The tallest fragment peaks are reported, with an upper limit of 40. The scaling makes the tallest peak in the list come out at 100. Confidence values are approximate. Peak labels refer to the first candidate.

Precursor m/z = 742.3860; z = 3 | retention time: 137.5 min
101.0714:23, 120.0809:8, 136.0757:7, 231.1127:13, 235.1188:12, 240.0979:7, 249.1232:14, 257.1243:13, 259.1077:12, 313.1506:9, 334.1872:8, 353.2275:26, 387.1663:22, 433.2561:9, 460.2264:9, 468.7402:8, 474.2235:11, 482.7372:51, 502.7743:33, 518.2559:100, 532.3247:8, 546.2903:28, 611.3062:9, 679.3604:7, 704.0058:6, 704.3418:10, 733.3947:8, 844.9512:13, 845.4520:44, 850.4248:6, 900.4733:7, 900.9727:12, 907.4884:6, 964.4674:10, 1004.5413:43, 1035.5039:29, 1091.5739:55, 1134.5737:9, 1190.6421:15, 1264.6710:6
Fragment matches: b10^2 at 518.2559 | y9 at 1091.5739 | b9^2 at 482.7372 | y8 at 1004.5413 | y8^2 at 502.7743 | b10 at 1035.5039 | y9^2 at 546.2903 | Imm-Q at 101.0714 | y10 at 1190.6421 | QQ internal at 257.1243 | b9-NH3^2 at 474.2235 | b9 at 964.4674 | b11 at 1134.5737 | b12^2 at 611.3062 | b6 at 679.3604 | Imm-Y at 136.0757 | y7 at 907.4884 | b8 at 850.4248
Peptide: (ac)-LGHVVMGNNAVSPYQQVIEK (confidence 90%)
Formula: C98H157N27O30S; Monoisotopic mass: 2224.1310 Da; Explained intensity: 63%; Species: Homo sapiens; Neutral mass: 2224.136 Da

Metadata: Organism: Homo sapiens. Sample details: material: cells; strain: 143B.TK- and its rho0 derivative (mixed); method: SILAC labelling, Q Exactive; silac mix: rho0 cells versus parental 143B.TK- cells. The peptides result from digestion with trypsin. Precursor fragmentation: HCD.